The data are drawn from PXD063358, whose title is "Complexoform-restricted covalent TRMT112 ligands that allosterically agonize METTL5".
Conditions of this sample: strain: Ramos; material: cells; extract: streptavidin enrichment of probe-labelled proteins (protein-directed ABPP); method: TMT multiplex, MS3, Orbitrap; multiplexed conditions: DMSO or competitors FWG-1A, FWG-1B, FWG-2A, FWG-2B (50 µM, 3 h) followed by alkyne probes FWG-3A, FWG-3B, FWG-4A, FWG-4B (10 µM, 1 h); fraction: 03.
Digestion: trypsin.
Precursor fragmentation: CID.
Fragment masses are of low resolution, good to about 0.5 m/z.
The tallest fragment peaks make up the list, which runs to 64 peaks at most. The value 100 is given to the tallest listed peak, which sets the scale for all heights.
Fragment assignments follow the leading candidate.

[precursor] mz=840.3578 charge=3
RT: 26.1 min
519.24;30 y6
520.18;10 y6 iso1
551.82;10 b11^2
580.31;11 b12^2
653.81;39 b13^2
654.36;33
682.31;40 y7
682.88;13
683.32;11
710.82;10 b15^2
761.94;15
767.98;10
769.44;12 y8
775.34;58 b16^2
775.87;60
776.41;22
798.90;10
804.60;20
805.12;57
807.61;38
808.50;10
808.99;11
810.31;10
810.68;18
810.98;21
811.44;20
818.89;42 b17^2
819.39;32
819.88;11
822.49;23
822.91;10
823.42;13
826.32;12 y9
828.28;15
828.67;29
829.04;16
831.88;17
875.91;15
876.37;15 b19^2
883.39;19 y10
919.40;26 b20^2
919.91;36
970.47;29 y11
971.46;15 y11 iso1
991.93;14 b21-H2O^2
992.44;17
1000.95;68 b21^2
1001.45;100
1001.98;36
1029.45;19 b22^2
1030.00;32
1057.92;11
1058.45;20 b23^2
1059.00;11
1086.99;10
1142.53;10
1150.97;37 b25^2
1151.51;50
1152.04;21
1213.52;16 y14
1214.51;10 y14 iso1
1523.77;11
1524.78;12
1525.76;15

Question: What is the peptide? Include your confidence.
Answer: (tmtpro)-GGSGGSHGGGSGFGGESGGSYGGGEEA
Confidence in the match: 99%

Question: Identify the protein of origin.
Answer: Keratin, type I cytoskeletal 9 (KRT9, P35527), residues 580 to 606.

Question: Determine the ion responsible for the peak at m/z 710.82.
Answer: The peak at m/z 710.82 is the ion b15^2, which here means the first 15 residues (GGSGGSHGGGSGFGG), charge 2+.

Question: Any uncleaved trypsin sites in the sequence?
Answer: The peptide contains none.